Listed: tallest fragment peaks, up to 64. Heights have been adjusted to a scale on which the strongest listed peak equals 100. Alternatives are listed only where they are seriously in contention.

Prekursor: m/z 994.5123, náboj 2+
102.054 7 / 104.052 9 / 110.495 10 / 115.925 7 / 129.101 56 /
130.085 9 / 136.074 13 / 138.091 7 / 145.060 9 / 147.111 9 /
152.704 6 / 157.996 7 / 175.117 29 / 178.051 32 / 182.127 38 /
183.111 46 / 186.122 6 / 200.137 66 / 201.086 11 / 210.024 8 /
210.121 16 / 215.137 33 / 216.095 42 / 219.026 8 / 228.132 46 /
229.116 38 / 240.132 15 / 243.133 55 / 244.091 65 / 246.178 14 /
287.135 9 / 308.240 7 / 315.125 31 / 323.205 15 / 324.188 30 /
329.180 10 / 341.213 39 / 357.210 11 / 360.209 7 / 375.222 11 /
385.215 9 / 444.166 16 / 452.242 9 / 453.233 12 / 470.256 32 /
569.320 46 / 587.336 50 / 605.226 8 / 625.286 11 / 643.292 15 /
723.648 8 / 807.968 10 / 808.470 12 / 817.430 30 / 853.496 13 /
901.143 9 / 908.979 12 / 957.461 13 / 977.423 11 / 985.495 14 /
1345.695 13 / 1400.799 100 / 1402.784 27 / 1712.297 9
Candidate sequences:
1) [Carbamidomethyl]-DAAEKAAESLKGAGASVEVK (25%)
2) D[Carbamidomethyl]AAEKAAESLKGAGASVEVK (10%)
Neutral mass: 1987.010 Da
Fragment ions under the best match:
m/z 147.111: y1 +K
m/z 246.178: y2 +V
m/z 375.222: y3 +E
m/z 817.430: y9
m/z 1345.695: y14
m/z 244.091: b2 +[Carbamidomethyl]-DA
m/z 315.125: b3 +A
m/z 444.166: b4 +E
m/z 643.292: b6 +KA
m/z 129.101: y1-18
m/z 130.085: y1-17
m/z 357.210: y3-18
m/z 625.286: b6-18
m/z 145.060: a1
m/z 216.095: a2
m/z 287.135: a3
m/z 985.495: p-18^2
m/z 329.180: int(AEK)
m/z 102.054: immonium E

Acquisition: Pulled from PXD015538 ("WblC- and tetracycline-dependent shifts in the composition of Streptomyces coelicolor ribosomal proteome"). The origin of the sample is Streptomyces coelicolor A3(2). The sample: strain: A3(2); material: 70S ribosome fraction; genotype: wild type; treatment: untreated. Proteins were subjected to digestion with trypsin. Spectra from Q Exactive, fragmentation method HCD.